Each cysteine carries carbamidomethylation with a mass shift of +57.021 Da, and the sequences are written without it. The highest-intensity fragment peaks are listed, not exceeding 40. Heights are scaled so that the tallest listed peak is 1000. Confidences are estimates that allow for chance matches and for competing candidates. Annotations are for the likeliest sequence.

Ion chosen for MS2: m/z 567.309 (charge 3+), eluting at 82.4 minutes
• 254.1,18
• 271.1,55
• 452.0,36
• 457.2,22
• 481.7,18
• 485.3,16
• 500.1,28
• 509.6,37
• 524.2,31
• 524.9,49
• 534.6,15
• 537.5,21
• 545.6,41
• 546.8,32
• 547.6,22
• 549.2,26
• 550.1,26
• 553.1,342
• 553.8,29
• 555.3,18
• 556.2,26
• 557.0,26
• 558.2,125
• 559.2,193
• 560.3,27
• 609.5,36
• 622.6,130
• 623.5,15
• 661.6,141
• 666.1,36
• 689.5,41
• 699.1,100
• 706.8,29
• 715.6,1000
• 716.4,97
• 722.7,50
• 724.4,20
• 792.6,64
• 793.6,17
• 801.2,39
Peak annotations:
715.6,y12++
622.6,y11++
271.1,b2+
689.5,y6+
452.0,y8++
457.2,b3+
Assignment: [Carbamyl]-VKWILDNVEGAREK, 55%; or VK[Carbamyl]WILDNVEGAREK, 35%
Measured neutral mass: 1698.905 Da

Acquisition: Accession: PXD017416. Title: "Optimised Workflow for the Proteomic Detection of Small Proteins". The biological source of the sample is Bacillus subtilis subsp. subtilis str. 168. Conditions of this sample: strain: 168 trp+; material: cells; extract: Lys-C digest; method: LTQ Orbitrap Elite, CID. Fragmentation: CID. Fragment masses are of low resolution, good to about 0.5 m/z.